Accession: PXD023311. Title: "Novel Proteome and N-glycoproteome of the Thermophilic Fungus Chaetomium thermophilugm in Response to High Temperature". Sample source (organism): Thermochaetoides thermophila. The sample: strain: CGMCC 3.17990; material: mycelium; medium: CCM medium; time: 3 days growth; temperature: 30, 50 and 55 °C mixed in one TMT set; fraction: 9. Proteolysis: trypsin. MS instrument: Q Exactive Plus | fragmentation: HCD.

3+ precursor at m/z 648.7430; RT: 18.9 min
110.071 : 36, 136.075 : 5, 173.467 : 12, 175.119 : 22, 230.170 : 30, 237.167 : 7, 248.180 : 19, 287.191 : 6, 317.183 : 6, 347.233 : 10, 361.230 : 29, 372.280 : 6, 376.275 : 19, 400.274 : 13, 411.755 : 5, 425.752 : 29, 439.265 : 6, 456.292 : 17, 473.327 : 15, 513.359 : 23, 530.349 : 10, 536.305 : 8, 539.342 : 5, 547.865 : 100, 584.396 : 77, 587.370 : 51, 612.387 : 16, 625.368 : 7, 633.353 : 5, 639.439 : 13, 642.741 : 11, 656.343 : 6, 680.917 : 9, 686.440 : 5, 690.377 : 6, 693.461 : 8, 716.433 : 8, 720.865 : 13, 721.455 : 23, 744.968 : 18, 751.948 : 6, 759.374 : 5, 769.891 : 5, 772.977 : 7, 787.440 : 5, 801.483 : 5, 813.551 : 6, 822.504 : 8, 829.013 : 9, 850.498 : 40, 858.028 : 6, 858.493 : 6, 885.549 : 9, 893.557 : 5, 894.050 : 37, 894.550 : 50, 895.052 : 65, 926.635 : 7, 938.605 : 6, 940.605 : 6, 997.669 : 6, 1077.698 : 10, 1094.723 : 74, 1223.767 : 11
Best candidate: [+229.1629]-GLLAHEPALK[+229.1629]PALR 0.99
Mods: a TMT 6/10/11-plex tag on the N-terminus and a TMT 6/10/11-plex tag on K10
Chemical formula: C84[13C]8H156N22[15N]2O21
Theoretical neutral mass: 1943.2086 Da
Error: -0.7 ppm
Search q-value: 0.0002
Protein match: Small ribosomal subunit protein uS9m (CTHT_0067870, G0SGX1)
Precursor neutral mass: 1943.207 Da
Annotated peaks:
m/z 175.119: y1
m/z 456.292: y4
m/z 813.551: y5
m/z 926.635: y6
m/z 997.669: y7
m/z 1094.723: y8
m/z 547.865: y8^2
m/z 1223.767: y9
m/z 612.387: y9^2
m/z 680.917: y10^2
m/z 716.433: y11^2
m/z 772.977: y12^2
m/z 287.191: b1
m/z 400.274: b2
m/z 513.359: b3
m/z 584.396: b4
m/z 721.455: b5
m/z 361.230: b5^2
m/z 850.498: b6
m/z 425.752: b6^2
m/z 744.968: b10^2
m/z 829.013: b12^2
m/z 885.549: b13^2
m/z 439.265: y4-NH3
m/z 1077.698: y8-NH3
m/z 372.280: a2
m/z 693.461: a5
m/z 822.504: a6
m/z 642.741: p-H2O^3
m/z 639.439: internal PALK[+229.1629]
m/z 110.071: Imm-H
m/z 230.170: intact tag